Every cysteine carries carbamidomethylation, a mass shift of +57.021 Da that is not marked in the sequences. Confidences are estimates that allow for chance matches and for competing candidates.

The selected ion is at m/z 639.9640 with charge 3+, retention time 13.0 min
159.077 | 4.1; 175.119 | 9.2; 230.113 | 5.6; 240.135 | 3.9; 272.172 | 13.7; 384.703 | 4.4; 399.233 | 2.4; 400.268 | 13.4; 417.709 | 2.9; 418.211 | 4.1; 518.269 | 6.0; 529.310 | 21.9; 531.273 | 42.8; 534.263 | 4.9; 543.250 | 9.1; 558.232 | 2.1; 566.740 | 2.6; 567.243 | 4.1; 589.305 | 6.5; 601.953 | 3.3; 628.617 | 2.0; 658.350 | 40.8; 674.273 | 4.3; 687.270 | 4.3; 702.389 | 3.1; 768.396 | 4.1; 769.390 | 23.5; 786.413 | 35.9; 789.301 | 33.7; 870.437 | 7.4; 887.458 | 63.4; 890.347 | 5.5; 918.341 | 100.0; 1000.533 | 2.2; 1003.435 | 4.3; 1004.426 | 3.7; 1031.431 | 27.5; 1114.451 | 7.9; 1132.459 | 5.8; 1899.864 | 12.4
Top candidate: DADRDTDEITQEEKPR, probability 0.99
Modified residues: none
Chemical formula: C76H124N24O34
Calculated mass: 1916.8712 Da
Error: -0.5 ppm
Bond coverage: 10 of 15
Taxon: Sordaria macrospora
Termini: one end was not made by the enzyme
Order taken from the database: D1-T6
Fragment ions: 159.077 a2, 175.119 y1, 230.113 int TQ, 272.172 y2, 384.703 y6-H2O 2+, 400.268 y3, 529.310 y4, 558.232 b10-NH3 2+, 566.740 b10 2+, 658.350 y5, 674.273 b6, 768.396 y6-H2O, 769.390 y6-NH3, 786.413 y6, 789.301 b7, 870.437 y7-NH3, 887.458 y7, 890.347 a8, 918.341 b8, 1000.533 y8, 1003.435 a9, 1031.431 b9, 1114.451 b10-H2O, 1132.459 b10

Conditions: The sample is from Sordaria macrospora. Digestion enzyme: trypsin.